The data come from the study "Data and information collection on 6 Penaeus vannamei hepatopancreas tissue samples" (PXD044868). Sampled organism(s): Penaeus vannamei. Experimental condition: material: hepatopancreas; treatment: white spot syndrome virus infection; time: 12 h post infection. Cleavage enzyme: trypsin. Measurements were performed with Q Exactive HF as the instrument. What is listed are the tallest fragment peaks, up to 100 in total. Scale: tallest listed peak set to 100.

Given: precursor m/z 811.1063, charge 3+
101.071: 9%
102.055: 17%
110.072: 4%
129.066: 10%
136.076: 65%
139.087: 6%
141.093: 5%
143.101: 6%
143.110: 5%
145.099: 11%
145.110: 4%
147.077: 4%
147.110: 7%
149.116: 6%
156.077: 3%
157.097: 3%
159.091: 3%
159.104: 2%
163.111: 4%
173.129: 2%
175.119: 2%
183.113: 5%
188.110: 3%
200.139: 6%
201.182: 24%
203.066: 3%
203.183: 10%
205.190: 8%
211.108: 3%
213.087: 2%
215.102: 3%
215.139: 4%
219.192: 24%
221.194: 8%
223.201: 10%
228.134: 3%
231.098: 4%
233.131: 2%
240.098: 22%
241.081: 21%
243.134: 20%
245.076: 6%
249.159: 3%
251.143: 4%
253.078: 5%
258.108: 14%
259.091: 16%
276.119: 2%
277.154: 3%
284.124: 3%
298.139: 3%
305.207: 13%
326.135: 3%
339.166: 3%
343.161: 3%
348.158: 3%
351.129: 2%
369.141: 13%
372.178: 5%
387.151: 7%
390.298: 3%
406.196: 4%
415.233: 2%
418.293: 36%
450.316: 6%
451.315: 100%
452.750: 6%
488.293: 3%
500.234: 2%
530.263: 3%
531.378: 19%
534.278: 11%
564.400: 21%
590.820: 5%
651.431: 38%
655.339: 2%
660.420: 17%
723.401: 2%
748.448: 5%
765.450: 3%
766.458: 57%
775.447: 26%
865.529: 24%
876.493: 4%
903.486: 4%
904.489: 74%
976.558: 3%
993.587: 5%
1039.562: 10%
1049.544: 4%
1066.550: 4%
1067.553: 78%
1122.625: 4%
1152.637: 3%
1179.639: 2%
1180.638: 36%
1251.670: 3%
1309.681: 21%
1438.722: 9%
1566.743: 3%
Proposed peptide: [iTRAQ8plex]-LLEDEYLEEQVDSIK[iTRAQ8plex] (99%)
Molecular formula: C94[13C]14H175N23[15N]2O37 | Precursor error: -0.8 ppm | Intensity explained: 75% | Backbone bonds with an ion: 14 of 14 | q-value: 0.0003
Identified fragments:
  101.071 immonium Q
  102.055 immonium E
  136.076 immonium Y
  200.139 int. QV-CO
  203.066 int. DS
  215.102 int. VD
  215.139 int. LE-CO
  228.134 int. QV
  231.098 int. EE-CO
  240.098 int. EQ-H2O
  241.081 int. EE-H2O
  243.134 int. LE
  245.076 int. ED
  249.159 int. YL-CO
  258.108 int. EQ
  259.091 int. EE
  277.154 int. YL
  343.161 int. QVD
  369.141 int. EEQ-H2O
  372.178 int. LEE
  387.151 int. EEQ
  390.298 a1
  406.196 int. EYL
  418.293 b1
  451.315 y1
  488.293 y6-H2O^2
  500.234 int. LEEQ
  531.378 b2
  564.400 y2
  651.431 y3
  660.420 b3
  748.448 y4-H2O
  766.458 y4
  775.447 b4
  865.529 y5
  876.493 a5
  904.489 b5
  976.558 y6-NH3
  993.587 y6
  1039.562 a6
  1049.544 b6-H2O
  1067.553 b6
  1122.625 y7
  1152.637 a7
  1180.638 b7
  1251.670 y8
  1309.681 b8
  1438.722 b9